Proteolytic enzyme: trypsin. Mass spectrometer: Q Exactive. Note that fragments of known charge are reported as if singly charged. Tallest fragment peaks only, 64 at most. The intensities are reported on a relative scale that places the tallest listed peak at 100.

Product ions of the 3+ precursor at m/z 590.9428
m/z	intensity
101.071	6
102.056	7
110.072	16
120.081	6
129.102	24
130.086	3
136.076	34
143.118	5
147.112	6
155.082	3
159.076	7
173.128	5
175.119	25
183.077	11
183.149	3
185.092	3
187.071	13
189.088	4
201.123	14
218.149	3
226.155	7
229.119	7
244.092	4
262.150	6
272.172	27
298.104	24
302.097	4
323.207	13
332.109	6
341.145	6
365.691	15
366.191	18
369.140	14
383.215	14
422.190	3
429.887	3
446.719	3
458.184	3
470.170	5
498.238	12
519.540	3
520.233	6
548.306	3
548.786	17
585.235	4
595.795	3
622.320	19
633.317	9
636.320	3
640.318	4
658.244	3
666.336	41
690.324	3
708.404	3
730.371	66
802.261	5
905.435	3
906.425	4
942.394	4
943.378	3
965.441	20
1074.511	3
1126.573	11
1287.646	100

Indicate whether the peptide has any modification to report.
Yes, this peptide has cyclisation to pyroglutamate on the N-terminus.

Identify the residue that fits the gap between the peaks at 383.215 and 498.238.
The distance between the peaks is 115.023, which fits the residue mass of aspartate (D), 115.027.

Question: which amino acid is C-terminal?
Arginine, written R.

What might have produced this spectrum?
[Gln->pyro-Glu]-QADADPPKPSDPADAHR
Estimated probability: 90%

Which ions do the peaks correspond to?
175.119 [y1], 383.215 [y3], 498.238 [y4], 666.336 [y6], 965.441 [y9], 595.795 [y11^2+], 1287.646 [y12], 183.077 [b2], 298.104 [b3], 369.140 [b4], 366.191 [y3-17], 155.082 [a2], 341.145 [a4], 159.076 [internal AD-28], 185.092 [internal PS], 187.071 [internal AD], 226.155 [internal PK], 302.097 [internal DAD], 323.207 [internal PPK], 622.320 [internal PPKPSD], 101.071 [Q immonium], 110.072 [H immonium]